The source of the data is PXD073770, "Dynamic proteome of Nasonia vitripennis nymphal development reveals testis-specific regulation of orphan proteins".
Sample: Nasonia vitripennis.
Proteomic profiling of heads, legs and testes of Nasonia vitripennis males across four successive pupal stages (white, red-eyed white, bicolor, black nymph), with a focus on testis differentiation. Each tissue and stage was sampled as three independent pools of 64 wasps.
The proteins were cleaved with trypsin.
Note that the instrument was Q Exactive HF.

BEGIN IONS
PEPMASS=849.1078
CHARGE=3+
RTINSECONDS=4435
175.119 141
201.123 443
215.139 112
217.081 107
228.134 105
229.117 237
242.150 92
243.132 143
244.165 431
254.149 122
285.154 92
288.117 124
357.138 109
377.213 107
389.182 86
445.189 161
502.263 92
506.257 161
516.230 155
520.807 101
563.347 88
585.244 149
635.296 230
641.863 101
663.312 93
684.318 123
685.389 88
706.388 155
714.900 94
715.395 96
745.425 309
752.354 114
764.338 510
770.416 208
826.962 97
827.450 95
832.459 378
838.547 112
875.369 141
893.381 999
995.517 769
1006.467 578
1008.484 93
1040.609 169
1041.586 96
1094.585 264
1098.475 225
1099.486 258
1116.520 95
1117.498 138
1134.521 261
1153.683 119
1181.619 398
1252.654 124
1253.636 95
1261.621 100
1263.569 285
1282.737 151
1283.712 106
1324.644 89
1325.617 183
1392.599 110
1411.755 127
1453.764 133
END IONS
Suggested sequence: KKLQLNISDLEEQLEEEETTR
Estimated confidence: 99%
Mods: none | Precursor error: +3.8 ppm | Explained intensity: 49% | Backbone bonds with an ion: 12 of 20 | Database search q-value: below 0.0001 | Residues the ladder does not order: K1-I7, S8-D9
What each peak is: 175.119 (y1) | 201.123 (internal-IS) | 215.139 (internal-LE-CO) | 228.134 (internal-LN) | 242.150 (internal-LQ) | 243.132 (internal-LE) | 377.213 (y3) | 506.257 (y4) | 520.807 (b9^2) | 635.296 (y5) | 641.863 (b11^2) | 706.388 (b12^2) | 764.338 (y6) | 770.416 (b13^2) | 826.962 (b14^2) | 838.547 (b7) | 875.369 (y7-H2O) | 893.381 (y7) | 1006.467 (y8) | 1040.609 (b9) | 1116.520 (y9-H2O) | 1117.498 (y9-NH3) | 1134.521 (y9) | 1153.683 (b10) | 1263.569 (y10) | 1282.737 (b11) | 1392.599 (y11) | 1411.755 (b12)
Likely co-fragmented peptide: DITDASVYSPYQLPK (2+, m/z 848.93): 229.117 (b2) | 244.165 (y2) | 445.189 (b4) | 516.230 (b5) | 745.425 (y6) | 832.459 (y7) | 995.517 (y8) | 1094.585 (y9) | 1181.619 (y10) | 1252.654 (y11)